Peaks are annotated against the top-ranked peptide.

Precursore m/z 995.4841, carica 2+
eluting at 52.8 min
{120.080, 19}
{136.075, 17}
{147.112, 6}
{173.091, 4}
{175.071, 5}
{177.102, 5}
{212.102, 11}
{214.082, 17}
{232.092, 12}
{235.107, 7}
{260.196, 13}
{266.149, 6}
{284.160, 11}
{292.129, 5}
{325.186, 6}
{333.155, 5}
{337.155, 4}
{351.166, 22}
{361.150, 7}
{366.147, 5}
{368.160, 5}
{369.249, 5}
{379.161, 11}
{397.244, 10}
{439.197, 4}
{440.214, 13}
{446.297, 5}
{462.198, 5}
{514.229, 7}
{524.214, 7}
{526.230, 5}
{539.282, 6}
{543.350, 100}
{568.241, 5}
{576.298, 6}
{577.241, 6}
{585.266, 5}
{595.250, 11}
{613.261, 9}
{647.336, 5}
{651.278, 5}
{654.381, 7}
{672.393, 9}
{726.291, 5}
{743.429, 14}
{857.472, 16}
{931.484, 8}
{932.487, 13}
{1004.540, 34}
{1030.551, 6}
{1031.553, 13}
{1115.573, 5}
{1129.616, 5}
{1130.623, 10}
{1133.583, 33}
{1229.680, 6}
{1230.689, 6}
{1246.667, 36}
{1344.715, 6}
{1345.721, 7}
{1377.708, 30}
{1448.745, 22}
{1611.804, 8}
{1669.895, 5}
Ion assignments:
147.112: y1
260.196: y2
446.297: y4
543.350: y5
672.393: y6
743.429: y7
857.472: y8
1004.540: y9
1133.583: y10
1246.667: y11
1377.708: y12
1448.745: y13
1611.804: y14
175.071: b2
232.092: b3
379.161: b4
613.261: b6
654.381: y6-H2O
1115.573: y10-H2O
214.082: b3-H2O
361.150: b4-H2O
524.214: b5-H2O
595.250: b6-H2O
726.291: b7-H2O
351.166: a4
585.266: a6
235.107: int(YA)
266.149: int(PSV-H2O)
284.160: int(PSV)
292.129: int(SGF)
333.155: int(FNA)
366.147: int(YAM)
368.160: int(GFY)
397.244: int(PSVI)
439.197: int(GFYA)
462.198: int(EFNA)
120.080: Imm-F
136.075: Imm-Y
Interpretation: SSGFYAMLEFNAEPSVIK 99%
PTMs: none; Chemical formula: C91H136N20O28S; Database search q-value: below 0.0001; Taxon: Prevotella intermedia; Precursor neutral mass: 1988.954 Da; Order not fixed by the main ion series: S15-V16
Further peaks fit a co-eluting peptide: TAFPNLDVVVGNIATGEAAK, 2+, precursor 994.03. Ions: b2 173.091, y6 576.298, y7 647.336, y10 931.484, y11 1030.551, y12 1129.616

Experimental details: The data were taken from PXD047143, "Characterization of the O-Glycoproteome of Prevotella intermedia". Sample species: Prevotella intermedia ATCC 25611 = DSM 20706. Prevotella intermedia was fractionated into membrane, soluble, detergent-extracted inner membrane and outer membrane vesicle samples to characterise its O-glycoproteome. Some membrane and vesicle samples were partially deglycosylated with trifluoromethanesulfonic acid. Proteins were separated by SDS-PAGE into 12 gel segments, digested and analysed by LC-MS/MS. Sample conditions: strain: ATCC 25611. The proteins were cleaved with trypsin. MS instrument: Orbitrap Fusion Lumos.